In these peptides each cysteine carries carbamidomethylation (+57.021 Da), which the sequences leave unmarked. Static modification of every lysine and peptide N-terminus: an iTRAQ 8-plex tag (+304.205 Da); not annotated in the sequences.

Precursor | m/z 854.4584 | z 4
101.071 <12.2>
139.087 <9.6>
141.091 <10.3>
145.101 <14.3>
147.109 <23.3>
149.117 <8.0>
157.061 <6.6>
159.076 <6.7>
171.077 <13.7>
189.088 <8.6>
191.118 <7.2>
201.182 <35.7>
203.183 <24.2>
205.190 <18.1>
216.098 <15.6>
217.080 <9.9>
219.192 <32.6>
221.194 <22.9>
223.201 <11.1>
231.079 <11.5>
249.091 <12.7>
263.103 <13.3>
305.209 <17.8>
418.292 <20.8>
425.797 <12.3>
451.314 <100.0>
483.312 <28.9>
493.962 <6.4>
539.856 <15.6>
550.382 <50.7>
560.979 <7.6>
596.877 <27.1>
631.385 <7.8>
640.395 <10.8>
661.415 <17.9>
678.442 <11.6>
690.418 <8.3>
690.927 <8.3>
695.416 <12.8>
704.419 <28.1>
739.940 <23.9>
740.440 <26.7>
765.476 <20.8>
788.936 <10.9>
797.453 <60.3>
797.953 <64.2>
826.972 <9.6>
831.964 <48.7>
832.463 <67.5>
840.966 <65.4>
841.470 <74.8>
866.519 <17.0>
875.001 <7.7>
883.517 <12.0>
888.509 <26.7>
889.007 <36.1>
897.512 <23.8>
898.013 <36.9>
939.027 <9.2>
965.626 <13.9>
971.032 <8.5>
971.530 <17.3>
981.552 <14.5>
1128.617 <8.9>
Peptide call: LKDLNSQADSLM(+15.99)TSSAFDTSQVK
Posterior probability: 99%
Could also be: none
Molecular formula: C125[13C]21H244N37[15N]3O50S
Precursor error: -2.1 ppm
Explained intensity: 79%
Neutral mass: 3413.804 Da
Residues the ladder does not order: T13-A16
Labelled peaks: 451.314 y1; 550.382 y2; 678.442 y3; 765.476 y4; 866.519 y5; 981.552 y6; 1128.617 y7; 418.292 b1; 425.797 b2^2+; 965.626 b3; 483.312 b3^2+; 539.856 b4^2+; 596.877 b5^2+; 640.395 b6^2+; 704.419 b7^2+; 739.940 b8^2+; 797.453 b9^2+; 840.966 b10^2+; 897.512 b11^2+; 971.032 b12^2+; 661.415 y3-17; 631.385 b6-18^2+; 695.416 b7-18^2+; 788.936 b9-17^2+; 831.964 b10-18^2+; 832.463 b10-17^2+; 888.509 b11-18^2+; 889.007 b11-17^2+; 159.076 internal SA; 171.077 internal TS-18; 189.088 internal TS; 216.098 internal SQ; 217.080 internal DT; 231.079 internal M(+15.99)T-18; 249.091 internal M(+15.99)T; 263.103 internal FD; 101.071 immonium Q; 305.209 tag ion; 740.440 b8^2+ isotope; 797.953 b9^2+ isotope; 841.470 b10^2+ isotope; 898.013 b11^2+ isotope; 971.530 b12^2+ isotope

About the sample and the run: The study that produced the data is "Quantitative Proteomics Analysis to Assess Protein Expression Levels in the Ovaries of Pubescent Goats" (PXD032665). Source species: Capra hircus. Recorded for this sample: strain: Anhui white goat; material: ovary; itraq mix: prepubertal and pubertal ovaries. Enzyme: trypsin. Source instrument: Q Exactive HF.